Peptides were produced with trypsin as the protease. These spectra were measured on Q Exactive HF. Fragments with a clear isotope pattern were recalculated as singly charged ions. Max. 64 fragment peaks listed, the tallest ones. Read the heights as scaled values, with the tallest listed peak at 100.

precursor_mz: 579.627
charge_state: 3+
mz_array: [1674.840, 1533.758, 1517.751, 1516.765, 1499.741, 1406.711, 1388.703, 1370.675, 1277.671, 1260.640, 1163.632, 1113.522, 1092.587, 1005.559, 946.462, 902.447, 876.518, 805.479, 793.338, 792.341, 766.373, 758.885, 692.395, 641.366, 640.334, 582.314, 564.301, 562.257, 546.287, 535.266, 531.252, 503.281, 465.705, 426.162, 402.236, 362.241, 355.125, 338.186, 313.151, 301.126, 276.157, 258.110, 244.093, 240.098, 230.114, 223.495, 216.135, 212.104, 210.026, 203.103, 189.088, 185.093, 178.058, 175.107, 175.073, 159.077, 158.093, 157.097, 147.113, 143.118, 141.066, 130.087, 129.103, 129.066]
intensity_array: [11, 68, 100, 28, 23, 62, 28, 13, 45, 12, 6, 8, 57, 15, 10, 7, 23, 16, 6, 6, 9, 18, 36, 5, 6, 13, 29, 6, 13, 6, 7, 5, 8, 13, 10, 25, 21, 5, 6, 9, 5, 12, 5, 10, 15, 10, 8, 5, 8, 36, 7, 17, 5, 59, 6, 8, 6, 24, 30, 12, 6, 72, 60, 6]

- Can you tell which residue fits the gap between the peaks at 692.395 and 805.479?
  Taking the difference yields 113.084, in agreement with leucine or isoleucine (L/I), residue mass 113.084.

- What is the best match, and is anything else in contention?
  1) TTQENASEAIKSDSKK (prob. 99%)

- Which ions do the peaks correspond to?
  y1-H2O	129.10
y1-NH3	130.09
int AS-H2O	141.07
y1	147.11
int AS	159.08
a2	175.11
b2-H2O	185.09
b2	203.10
int TQ-H2O	212.10
int KS	216.14
int TQ	230.11
int QE-H2O	240.10
int EN	244.09
int QE	258.11
b3-H2O	313.15
y6-NH3++	338.19
y3	362.24
y9++	503.28
y5-H2O	546.29
y5	564.30
y11++	582.31
y6	692.40
y14-H2O++	758.89
y7	805.48
y8	876.52
y9	1005.56
y10	1092.59
y11	1163.63
y12-NH3	1260.64
y12	1277.67
y13-H2O	1388.70
y13	1406.71
y14-H2O	1516.77
y14-NH3	1517.75

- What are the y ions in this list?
  y1, y3, y5, y6, y7, y8, y9, y10, y11, y12 and y13.

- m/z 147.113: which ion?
  At m/z 147.113: y1, corresponding to the last residue (K), charge 1+.

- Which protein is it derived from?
  Eukaryotic translation initiation factor 5B (FUN12, P39730, Saccharomyces cerevisiae), residues 288 to 303.